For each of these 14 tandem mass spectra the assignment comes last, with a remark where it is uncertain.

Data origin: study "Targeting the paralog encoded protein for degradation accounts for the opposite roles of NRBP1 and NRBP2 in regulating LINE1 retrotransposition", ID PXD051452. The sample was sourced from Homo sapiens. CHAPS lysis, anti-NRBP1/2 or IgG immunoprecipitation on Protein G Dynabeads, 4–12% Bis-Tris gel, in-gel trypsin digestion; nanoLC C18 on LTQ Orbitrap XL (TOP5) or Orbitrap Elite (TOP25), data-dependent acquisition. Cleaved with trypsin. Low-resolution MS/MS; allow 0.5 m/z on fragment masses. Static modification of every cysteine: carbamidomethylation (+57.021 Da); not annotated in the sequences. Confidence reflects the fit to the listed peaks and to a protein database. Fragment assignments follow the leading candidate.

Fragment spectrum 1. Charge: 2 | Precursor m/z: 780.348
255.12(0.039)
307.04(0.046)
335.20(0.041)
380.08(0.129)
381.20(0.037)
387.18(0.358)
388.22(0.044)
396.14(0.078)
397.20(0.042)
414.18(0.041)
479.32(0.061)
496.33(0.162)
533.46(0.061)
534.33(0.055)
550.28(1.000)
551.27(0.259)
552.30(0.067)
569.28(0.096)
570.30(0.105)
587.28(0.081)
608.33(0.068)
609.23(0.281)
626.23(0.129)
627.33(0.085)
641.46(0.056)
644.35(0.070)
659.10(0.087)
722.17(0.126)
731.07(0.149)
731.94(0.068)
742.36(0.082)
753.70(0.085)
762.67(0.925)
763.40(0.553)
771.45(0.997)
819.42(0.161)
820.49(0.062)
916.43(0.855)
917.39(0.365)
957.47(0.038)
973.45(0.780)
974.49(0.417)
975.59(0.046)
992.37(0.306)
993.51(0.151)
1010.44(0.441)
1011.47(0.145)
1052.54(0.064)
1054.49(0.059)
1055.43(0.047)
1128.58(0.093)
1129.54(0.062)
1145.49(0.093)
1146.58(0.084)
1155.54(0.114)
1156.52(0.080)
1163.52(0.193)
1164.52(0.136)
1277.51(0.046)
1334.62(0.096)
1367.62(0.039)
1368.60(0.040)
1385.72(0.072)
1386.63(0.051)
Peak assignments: {"387.18": "y3+ +PDR", "550.28": "y4+ +Y", "819.42": "y7+ +PGD", "916.43": "y8+ +P", "973.45": "y9+ +G", "1163.52": "y10+ +W[Trp->Kynurenin]", "1277.51": "y11+ +N", "1334.62": "y12+ +G", "397.20": "b5+", "587.28": "b6+ +W[Trp->Kynurenin]", "644.35": "b7+ +G", "1010.44": "b11+", "1385.72": "b14+ +YPD", "380.08": "b5-NH3+", "569.28": "b6-H2O+", "570.30": "b6-NH3+", "626.23": "b7-H2O+", "992.37": "b11-H2O+", "1155.54": "b12-H2O+", "1367.62": "b14-H2O+", "1368.60": "b14-NH3+", "255.12": "a4+", "1145.49": "y10-H2O+ or a12+", "771.45": "parent-H2O++", "381.20": "b5-NH3+ iso1", "388.22": "y3+ iso1", "551.27": "y4+ iso1", "917.39": "y8+ iso1", "974.49": "y9+ iso1", "993.51": "b11-H2O+ iso1", "1011.47": "b11+ iso1", "1164.52": "y10+ iso1", "1386.63": "b14+ iso1"}
Sequence: GPAGNW[Trp->Kynurenin]GPPGDYPDR
Confidence: fairly confident

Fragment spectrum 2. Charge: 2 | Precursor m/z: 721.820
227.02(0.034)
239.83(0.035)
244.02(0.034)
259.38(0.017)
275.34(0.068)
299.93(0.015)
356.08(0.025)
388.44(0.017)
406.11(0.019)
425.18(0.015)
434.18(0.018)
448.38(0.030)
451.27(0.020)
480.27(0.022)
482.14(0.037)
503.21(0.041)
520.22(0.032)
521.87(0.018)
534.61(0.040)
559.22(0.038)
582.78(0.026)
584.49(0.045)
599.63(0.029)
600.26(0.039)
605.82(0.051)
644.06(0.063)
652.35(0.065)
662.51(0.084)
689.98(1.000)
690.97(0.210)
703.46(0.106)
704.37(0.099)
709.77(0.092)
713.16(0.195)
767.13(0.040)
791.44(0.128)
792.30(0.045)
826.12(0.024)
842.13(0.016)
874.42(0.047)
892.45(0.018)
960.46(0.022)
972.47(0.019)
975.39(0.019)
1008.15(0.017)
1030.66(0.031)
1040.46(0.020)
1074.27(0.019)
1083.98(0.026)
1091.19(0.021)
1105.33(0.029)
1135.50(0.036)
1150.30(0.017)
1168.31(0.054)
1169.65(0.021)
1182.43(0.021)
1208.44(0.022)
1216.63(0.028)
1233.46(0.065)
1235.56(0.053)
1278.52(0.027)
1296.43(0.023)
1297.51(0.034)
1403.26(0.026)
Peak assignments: {"275.34": "y2+ +QK", "652.35": "y5+ +TM[Oxidation]E", "448.38": "y7++ +QD", "600.26": "y9++ +W[Trp->Kynurenin]N", "244.02": "b2+ +SR", "791.44": "b6+", "892.45": "b7+ +T", "1296.43": "b10+ +M[Oxidation]EQ", "1182.43": "y9-NH3+", "227.02": "b2-NH3+", "874.42": "b7-H2O+", "1278.52": "b10-H2O+", "713.16": "parent-H2O++", "792.30": "b6+ iso1"}
Sequence: SRW[Trp->Kynurenin]NQDTM[Oxidation]EQK
Confidence: fairly confident

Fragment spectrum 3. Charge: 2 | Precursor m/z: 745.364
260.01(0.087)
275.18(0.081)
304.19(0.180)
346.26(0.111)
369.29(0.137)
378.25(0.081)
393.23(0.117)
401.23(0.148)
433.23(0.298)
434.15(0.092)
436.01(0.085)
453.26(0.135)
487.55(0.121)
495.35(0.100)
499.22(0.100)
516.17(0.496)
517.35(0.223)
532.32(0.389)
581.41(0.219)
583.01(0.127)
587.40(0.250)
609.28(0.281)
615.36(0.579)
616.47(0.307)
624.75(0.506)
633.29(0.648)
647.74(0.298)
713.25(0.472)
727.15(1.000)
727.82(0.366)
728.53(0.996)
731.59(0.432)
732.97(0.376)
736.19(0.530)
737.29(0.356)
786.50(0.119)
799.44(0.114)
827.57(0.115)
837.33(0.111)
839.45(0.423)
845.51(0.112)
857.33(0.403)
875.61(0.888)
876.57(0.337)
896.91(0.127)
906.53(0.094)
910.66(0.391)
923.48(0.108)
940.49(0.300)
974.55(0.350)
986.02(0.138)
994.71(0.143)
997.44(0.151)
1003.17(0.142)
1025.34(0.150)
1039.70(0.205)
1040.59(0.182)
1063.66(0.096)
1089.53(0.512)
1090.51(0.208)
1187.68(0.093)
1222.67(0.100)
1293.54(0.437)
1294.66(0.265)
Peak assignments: {"304.19": "y2+ +ER", "433.23": "y3+ +E", "532.32": "y4+ +V", "633.29": "y5+ +T", "875.61": "y7+ +EL", "974.55": "y8+ +V", "1089.53": "y9+ +D", "1293.54": "y11+ +GM[Oxidation]", "401.23": "b4+", "516.17": "b5+ +D", "615.36": "b6+ +V", "857.33": "b8+ +EL", "839.45": "b8-H2O+", "940.49": "b9-H2O+", "736.19": "parent-H2O++", "434.15": "y3+ iso1", "517.35": "b5+ iso1", "616.47": "b6+ iso1", "876.57": "y7+ iso1", "1090.51": "y9+ iso1", "1294.66": "y11+ iso1"}
Sequence: [Delta:H(2)C(2)]-VAGM[Oxidation]DVELTVEER
Confidence: fairly confident

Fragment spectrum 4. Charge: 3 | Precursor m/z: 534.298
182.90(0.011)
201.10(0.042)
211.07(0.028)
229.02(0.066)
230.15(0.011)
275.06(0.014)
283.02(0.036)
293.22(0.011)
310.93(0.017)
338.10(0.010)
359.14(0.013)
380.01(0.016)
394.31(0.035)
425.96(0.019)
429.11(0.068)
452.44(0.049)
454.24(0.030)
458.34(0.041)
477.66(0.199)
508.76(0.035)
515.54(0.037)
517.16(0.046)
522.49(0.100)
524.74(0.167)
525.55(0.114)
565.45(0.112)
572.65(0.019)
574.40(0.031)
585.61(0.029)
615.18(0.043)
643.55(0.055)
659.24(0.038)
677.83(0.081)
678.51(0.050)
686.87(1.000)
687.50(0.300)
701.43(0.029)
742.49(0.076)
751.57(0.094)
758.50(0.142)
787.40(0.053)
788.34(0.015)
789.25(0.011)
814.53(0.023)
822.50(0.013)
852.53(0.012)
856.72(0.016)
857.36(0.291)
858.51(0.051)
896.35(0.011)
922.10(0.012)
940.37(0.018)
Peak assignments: {"787.40": "y7+", "394.31": "y7++", "508.76": "y9++ +TK", "565.45": "y10++ +L", "615.18": "y11++ +V", "643.55": "y12++ +G", "686.87": "y13++ +S", "751.57": "y14++ +E", "229.02": "b2+ +VE", "814.53": "b8+", "742.49": "y14-H2O++", "211.07": "b2-H2O+", "454.24": "b5-H2O+", "201.10": "a2+", "677.83": "b13++ or y13-H2O++", "788.34": "y7+ iso1"}
Sequence: VESGVLTKPVE[Methyl]AETK
Confidence: tentative
Not ruled out: VESGVLTKPVEAE[Methyl]TK, doubtful
Too few site-determining ions to place the modification firmly.

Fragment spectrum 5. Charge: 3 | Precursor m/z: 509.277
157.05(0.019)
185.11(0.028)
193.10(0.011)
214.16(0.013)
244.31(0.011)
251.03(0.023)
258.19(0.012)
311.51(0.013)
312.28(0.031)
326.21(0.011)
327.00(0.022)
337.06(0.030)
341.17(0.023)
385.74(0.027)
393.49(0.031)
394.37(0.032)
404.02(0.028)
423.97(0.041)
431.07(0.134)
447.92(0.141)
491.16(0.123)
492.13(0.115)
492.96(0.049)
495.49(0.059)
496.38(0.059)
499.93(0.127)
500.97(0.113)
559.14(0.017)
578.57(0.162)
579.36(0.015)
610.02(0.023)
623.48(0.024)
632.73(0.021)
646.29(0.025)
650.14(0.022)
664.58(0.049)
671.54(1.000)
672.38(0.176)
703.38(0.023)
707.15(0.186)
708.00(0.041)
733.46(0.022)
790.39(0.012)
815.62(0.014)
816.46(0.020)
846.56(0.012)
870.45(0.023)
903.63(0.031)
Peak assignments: {"341.17": "y3+ +PPK", "623.48": "y6+ +PGQ", "312.28": "y6++", "578.57": "y10++", "671.54": "y11++ +W", "447.92": "y11+++", "707.15": "y12++ +A", "185.11": "b2+ +LA", "646.29": "b5+ +WFQ", "903.63": "b7+ +Q[Deamidated]K"}
Sequence: LAWFQQ[Deamidated]KPGQPPK
Confidence: leaning
Not ruled out: LAWFQ[Deamidated]QKPGQPPK, doubtful
Too few site-determining ions to place the modification firmly.

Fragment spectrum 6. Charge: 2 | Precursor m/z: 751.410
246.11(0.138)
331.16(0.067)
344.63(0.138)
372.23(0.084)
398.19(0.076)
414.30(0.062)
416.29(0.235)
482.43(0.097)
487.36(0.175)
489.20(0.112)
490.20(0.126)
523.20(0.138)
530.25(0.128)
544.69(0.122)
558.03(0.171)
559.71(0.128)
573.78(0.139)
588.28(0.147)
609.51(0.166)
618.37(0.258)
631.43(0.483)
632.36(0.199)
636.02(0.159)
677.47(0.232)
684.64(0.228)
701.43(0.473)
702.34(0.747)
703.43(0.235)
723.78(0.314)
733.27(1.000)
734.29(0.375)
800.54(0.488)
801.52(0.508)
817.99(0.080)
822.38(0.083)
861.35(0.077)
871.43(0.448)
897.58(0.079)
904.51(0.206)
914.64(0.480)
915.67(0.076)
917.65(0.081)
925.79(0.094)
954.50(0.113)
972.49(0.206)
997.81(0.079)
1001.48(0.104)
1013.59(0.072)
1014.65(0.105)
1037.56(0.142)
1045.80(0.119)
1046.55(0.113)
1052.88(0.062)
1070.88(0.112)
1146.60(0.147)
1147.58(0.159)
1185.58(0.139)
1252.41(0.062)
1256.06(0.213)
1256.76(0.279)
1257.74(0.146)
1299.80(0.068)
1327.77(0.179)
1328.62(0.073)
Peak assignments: {"246.11": "y2+ +AR", "416.29": "y4+ +VA", "530.25": "y5+ +N", "631.43": "y6+ +T", "702.34": "y7+ +A", "801.52": "y8+ +V", "914.64": "y9+ +L", "1013.59": "y10+ +V", "609.51": "y12++ +FG", "489.20": "b5+", "588.28": "b6+ +V", "701.43": "b7+ +L", "800.54": "b8+ +V", "871.43": "b9+ +A", "972.49": "b10+ +T", "1185.58": "b12+ +NV", "1256.76": "b13+ +A", "1327.77": "b14+ +A", "398.19": "y4-H2O+", "897.58": "y9-NH3+", "414.30": "b4-H2O+", "954.50": "b10-H2O+", "1299.80": "a14+", "632.36": "y6+ iso1", "703.43": "y7+ iso1", "915.67": "y9+ iso1", "1257.74": "b13+ iso1", "1328.62": "b14+ iso1"}
Sequence: [Delta:H(2)C(2)]-NGSFGVLVATNVAAR
Confidence: fairly confident

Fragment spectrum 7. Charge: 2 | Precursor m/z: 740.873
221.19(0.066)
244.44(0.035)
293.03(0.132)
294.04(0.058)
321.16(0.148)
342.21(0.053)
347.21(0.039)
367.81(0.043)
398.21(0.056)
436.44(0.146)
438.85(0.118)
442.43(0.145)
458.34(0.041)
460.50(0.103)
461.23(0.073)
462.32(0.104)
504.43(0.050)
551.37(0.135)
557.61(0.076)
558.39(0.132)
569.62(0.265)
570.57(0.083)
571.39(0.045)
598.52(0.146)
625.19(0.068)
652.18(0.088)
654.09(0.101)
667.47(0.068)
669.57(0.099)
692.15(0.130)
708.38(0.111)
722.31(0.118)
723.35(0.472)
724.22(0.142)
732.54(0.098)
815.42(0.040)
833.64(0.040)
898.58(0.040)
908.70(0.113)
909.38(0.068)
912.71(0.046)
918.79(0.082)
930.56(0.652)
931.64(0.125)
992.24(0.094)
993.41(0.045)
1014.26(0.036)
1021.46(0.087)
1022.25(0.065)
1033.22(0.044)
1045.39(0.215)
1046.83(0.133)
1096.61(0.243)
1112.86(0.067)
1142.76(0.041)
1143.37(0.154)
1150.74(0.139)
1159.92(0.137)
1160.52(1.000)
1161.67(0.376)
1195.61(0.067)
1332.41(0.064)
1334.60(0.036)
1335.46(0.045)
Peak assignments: {"460.50": "y4+", "833.64": "y7+ +M[Oxidation]LL", "930.56": "y8+ +P", "1045.39": "y9+ +D", "1160.52": "y10+ +D", "321.16": "b2+ +[Delta:H(2)C(2)]-FF", "436.44": "b3+ +D", "551.37": "b4+ +D", "908.70": "b7+ +PM[Oxidation]L", "1021.46": "b8+ +L", "1150.74": "b9+ +E", "1334.60": "b11+ +LA", "442.43": "y4-H2O+", "669.57": "y6-NH3+", "815.42": "y7-H2O+", "912.71": "y8-H2O+", "1142.76": "y10-H2O+", "931.64": "y8+ iso1", "1161.67": "y10+ iso1"}
Sequence: [Delta:H(2)C(2)]-FFDDPM[Oxidation]LLELAK
Confidence: fairly confident

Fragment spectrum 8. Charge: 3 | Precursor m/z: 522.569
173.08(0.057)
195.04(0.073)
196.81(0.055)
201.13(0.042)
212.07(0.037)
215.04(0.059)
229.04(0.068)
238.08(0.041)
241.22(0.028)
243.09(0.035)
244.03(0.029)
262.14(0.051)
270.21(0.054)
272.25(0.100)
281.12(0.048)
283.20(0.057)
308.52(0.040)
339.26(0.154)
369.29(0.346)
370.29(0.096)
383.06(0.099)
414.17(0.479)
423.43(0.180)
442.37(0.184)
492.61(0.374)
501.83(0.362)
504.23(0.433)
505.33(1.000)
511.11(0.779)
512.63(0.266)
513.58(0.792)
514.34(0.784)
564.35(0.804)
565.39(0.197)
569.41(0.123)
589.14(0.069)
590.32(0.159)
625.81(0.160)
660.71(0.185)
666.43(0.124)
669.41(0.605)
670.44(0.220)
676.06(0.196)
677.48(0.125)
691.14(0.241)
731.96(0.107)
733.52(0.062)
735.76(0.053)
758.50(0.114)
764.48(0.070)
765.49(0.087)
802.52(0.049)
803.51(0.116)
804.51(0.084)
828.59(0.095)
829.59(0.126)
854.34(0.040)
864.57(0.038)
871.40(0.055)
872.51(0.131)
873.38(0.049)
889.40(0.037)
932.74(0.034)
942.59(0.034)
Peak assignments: {"564.35": "y4+", "677.48": "y5+ +L", "339.26": "y5++", "764.48": "y6+ +S", "383.06": "y6++", "504.23": "y8++ +DQ", "625.81": "y10++ +DK", "669.41": "y11++ +S", "229.04": "b2+ +NN", "802.52": "b7+", "889.40": "b8+ +S", "501.83": "b9++ +L", "212.07": "b2-NH3+", "414.17": "b4-NH3+", "871.40": "b8-H2O+", "201.13": "a2+", "565.39": "y4+ iso1"}
Sequence: NNSDKDQSLGNW[Dioxidation]R
Confidence: leaning

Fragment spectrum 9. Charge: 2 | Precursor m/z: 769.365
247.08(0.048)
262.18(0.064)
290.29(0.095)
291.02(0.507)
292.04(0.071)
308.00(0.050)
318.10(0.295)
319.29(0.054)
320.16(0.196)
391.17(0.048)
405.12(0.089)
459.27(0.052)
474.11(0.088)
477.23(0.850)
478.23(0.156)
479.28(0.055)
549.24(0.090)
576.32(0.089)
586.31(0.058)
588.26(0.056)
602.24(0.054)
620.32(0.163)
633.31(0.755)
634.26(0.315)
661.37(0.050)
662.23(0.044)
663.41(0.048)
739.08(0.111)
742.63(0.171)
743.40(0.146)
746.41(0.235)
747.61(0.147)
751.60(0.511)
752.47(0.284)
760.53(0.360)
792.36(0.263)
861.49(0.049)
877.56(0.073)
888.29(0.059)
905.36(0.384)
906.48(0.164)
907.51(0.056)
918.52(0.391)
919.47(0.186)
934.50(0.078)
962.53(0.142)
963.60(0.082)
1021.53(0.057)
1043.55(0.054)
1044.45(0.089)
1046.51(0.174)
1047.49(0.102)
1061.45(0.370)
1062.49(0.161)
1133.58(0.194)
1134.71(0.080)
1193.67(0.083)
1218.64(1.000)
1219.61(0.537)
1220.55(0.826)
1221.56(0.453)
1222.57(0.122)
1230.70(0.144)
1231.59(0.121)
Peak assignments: {"262.18": "y2+ +SR", "477.23": "y4+ +SQ", "576.32": "y5+ +V", "633.31": "y6+ +G", "746.41": "y7+ +I", "861.49": "y8+ +D", "918.52": "y9+ +G", "1046.51": "y10+ +Q", "1133.58": "y11+ +S", "1220.55": "y12+ +S", "318.10": "b2+ +[Delta:H(2)C(2)]-YQ", "405.12": "b3+ +S", "620.32": "b5+ +SQ", "792.36": "b7+ +GD", "905.36": "b8+ +I", "962.53": "b9+ +G", "1061.45": "b10+ +V", "459.27": "y4-H2O+", "474.11": "b4-H2O+", "602.24": "b5-H2O+", "888.29": "b8-NH3+", "1043.55": "b10-H2O+", "1044.45": "b10-NH3+", "934.50": "a9+", "760.53": "parent-H2O++", "478.23": "y4+ iso1", "634.26": "y6+ iso1", "906.48": "b8+ iso1", "919.47": "y9+ iso1", "963.60": "b9+ iso1", "1047.49": "y10+ iso1", "1062.49": "b10+ iso1", "1134.71": "y11+ iso1", "1221.56": "y12+ iso1"}
Sequence: [Delta:H(2)C(2)]-YQSSQGDIGVSQSR
Confidence: fairly confident

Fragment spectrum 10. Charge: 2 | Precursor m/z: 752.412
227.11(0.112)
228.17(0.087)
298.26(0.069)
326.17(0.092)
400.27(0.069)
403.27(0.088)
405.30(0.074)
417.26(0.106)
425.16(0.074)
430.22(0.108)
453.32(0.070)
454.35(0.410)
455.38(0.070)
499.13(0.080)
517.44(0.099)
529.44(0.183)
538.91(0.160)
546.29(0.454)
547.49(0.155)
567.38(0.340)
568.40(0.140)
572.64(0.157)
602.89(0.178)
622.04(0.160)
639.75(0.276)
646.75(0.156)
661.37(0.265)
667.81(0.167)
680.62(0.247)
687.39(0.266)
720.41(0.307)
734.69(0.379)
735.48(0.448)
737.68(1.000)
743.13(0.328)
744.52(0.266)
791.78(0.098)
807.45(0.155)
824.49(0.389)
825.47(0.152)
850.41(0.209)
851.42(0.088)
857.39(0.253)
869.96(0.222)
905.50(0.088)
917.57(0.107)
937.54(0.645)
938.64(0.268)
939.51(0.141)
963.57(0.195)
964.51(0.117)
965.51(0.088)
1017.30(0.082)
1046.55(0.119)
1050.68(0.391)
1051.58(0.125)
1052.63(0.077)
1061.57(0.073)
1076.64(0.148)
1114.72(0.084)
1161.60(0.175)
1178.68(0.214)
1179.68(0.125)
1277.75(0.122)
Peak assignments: {"417.26": "y3+ +NRK", "546.29": "y4+ +E", "661.37": "y5+ +D", "824.49": "y6+ +Y", "937.54": "y7+ +I", "1050.68": "y8+ +I", "1178.68": "y9+ +Q", "1277.75": "y10+ +V", "227.11": "b2+ +[Delta:H(2)C(2)]-SL", "326.17": "b3+ +V", "454.35": "b4+ +Q", "567.38": "b5+ +I", "680.62": "b6+ +I", "400.27": "y3-NH3+", "807.45": "y6-NH3+", "298.26": "a3+", "743.13": "parent-H2O++", "455.38": "b4+ iso1", "547.49": "y4+ iso1", "568.40": "b5+ iso1", "825.47": "y6+ iso1", "938.64": "y7+ iso1", "1051.58": "y8+ iso1", "1179.68": "y9+ iso1"}
Sequence: [Delta:H(2)C(2)]-SLVQIIYDENRK
Confidence: leaning
Not ruled out: [Delta:H(2)C(2)]-SIVQIIYDENRK, doubtful
These differ only by I and L, which have the same mass.

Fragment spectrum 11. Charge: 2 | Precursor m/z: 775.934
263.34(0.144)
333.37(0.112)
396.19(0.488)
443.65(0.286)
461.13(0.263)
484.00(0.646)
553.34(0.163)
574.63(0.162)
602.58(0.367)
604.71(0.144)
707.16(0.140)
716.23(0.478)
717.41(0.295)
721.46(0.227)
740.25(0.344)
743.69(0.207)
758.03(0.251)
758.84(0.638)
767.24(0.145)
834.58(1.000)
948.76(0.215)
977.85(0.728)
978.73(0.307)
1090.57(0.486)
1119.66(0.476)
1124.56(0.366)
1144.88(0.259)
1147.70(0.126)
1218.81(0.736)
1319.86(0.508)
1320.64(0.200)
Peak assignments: {"333.37": "y3+ +TGR", "977.85": "y9+", "1090.57": "y10+ +I", "1147.70": "y11+ +G", "461.13": "b4+", "721.46": "b6+ +IF", "834.58": "b7+ +L", "1119.66": "b10+ +IDG", "1218.81": "b11+ +V", "1319.86": "b12+ +T", "263.34": "a2+", "574.63": "y11++ or b5+", "767.24": "parent-H2O++", "978.73": "y9+ iso1"}
Sequence: [Acetyl]-TFIGIFLIDGVTGR
Confidence: fairly confident

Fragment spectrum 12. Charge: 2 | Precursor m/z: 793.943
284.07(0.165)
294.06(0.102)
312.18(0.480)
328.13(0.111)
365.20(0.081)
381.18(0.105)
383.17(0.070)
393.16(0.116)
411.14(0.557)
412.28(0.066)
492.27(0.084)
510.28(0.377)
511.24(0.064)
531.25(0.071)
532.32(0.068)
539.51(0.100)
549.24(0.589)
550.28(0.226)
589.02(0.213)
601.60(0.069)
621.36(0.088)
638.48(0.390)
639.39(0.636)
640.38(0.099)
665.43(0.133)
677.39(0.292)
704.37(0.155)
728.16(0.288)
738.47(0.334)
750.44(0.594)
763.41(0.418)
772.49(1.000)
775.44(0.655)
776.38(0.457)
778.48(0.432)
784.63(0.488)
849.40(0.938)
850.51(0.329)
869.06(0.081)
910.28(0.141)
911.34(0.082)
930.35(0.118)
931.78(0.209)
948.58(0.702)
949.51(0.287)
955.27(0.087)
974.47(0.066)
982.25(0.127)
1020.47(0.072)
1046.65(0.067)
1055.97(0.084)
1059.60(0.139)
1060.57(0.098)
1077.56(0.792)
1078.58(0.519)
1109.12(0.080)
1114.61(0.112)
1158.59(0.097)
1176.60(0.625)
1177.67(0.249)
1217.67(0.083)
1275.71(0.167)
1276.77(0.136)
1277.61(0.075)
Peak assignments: {"381.18": "y3+ +AYK", "549.24": "y5+ +PA", "677.39": "y6+ +K", "778.48": "y7+ +T", "849.40": "y8+ +A", "948.58": "y9+ +V", "1077.56": "y10+ +E", "539.51": "y10++", "1176.60": "y11+ +V", "589.02": "y11++", "1275.71": "y12+ +V", "638.48": "y12++", "312.18": "b3+ +[Delta:H(2)C(2)]-EGV", "411.14": "b4+ +V", "510.28": "b5+ +V", "639.39": "b6+ +E", "738.47": "b7+ +V", "531.25": "y5-H2O+", "1059.60": "y10-H2O+", "294.06": "b3-H2O+", "393.16": "b4-H2O+", "492.27": "b5-H2O+", "621.36": "b6-H2O+", "1020.47": "b10-H2O+", "284.07": "a3+", "383.17": "a4+", "784.63": "parent-H2O++", "412.28": "b4+ iso1", "511.24": "b5+ iso1", "550.28": "y5+ iso1", "640.38": "b6+ iso1", "850.51": "y8+ iso1", "949.51": "y9+ iso1", "1078.58": "y10+ iso1", "1177.67": "y11+ iso1", "1276.77": "y12+ iso1"}
Sequence: [Delta:H(2)C(2)]-EGVVVEVATKPAAYK
Confidence: fairly confident

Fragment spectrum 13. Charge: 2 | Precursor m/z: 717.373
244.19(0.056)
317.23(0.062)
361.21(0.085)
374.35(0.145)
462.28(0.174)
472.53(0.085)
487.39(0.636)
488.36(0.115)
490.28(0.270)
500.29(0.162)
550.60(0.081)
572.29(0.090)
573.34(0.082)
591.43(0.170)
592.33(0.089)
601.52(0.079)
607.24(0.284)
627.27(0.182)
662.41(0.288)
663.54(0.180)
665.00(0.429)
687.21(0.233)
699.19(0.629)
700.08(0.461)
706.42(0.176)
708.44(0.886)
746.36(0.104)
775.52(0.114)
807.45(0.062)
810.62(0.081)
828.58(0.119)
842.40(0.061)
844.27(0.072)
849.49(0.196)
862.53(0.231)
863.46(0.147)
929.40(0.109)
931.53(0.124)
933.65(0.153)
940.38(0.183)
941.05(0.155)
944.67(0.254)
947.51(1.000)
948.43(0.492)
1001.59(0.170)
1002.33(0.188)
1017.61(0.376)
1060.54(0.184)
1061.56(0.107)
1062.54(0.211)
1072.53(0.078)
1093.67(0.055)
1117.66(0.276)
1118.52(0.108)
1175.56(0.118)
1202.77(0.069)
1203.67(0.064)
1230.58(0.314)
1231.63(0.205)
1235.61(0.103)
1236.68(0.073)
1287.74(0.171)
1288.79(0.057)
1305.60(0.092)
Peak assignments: {"317.23": "y3+ +LGK", "374.35": "y4+ +G", "487.39": "y5+ +L", "944.67": "y10+", "1072.53": "y12+ +GA", "1235.61": "y13+ +Y", "490.28": "b4+", "947.51": "b9+", "1060.54": "b10+ +L", "1117.66": "b11+ +G", "1230.58": "b12+ +L", "1287.74": "b13+ +G", "929.40": "b9-H2O+", "462.28": "a4+", "1202.77": "a12+", "708.44": "parent-H2O++", "488.36": "y5+ iso1", "948.43": "b9+ iso1", "1061.56": "b10+ iso1", "1118.52": "b11+ iso1", "1231.63": "b12+ iso1", "1236.68": "y13+ iso1", "1288.79": "b13+ iso1"}
Sequence: [Acetyl]-RYGAPSSADLGLGK
Confidence: leaning

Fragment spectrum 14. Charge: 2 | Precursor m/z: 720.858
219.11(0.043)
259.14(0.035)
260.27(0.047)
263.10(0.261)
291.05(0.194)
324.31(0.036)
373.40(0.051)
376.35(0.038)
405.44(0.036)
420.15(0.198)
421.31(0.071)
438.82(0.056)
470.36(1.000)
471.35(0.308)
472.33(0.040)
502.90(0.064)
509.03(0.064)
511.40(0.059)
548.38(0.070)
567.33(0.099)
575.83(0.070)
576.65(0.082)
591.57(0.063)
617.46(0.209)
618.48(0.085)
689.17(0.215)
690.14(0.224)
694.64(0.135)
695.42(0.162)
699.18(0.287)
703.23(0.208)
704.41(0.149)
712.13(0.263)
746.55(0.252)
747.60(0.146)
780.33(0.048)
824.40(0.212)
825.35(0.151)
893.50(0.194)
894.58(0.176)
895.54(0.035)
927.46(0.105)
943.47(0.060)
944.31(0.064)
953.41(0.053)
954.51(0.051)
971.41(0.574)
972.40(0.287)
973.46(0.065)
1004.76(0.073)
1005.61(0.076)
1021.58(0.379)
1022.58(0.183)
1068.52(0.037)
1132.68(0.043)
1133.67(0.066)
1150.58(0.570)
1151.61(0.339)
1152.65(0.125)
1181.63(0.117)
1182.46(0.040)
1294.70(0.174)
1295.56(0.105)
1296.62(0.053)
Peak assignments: {"260.27": "y2+ +LK", "373.40": "y3+ +L", "470.36": "y4+ +P", "617.46": "y5+ +F", "746.55": "y6+ +E", "893.50": "y7+ +M[Oxidation]", "1021.58": "y8+ +Q", "511.40": "y8++", "1150.58": "y9+ +E", "575.83": "y9++", "291.05": "b2+ +[Delta:H(2)C(2)]-TY", "420.15": "b3+ +E", "548.38": "b4+ +Q", "695.42": "b5+ +M[Oxidation]", "824.40": "b6+ +E", "971.41": "b7+ +F", "1068.52": "b8+ +P", "1181.63": "b9+ +L", "1294.70": "b10+ +L", "1132.68": "y9-H2O+", "1133.67": "y9-NH3+", "953.41": "b7-H2O+", "263.10": "a2+", "943.47": "a7+", "712.13": "parent-H2O++", "421.31": "b3+ iso1", "471.35": "y4+ iso1", "618.48": "y5+ iso1", "747.60": "y6+ iso1", "972.40": "b7+ iso1", "1022.58": "y8+ iso1", "1151.61": "y9+ iso1", "1182.46": "b9+ iso1", "1295.56": "b10+ iso1"}
Sequence: [Delta:H(2)C(2)]-TYEQM[Oxidation]EFPLLK
Confidence: leaning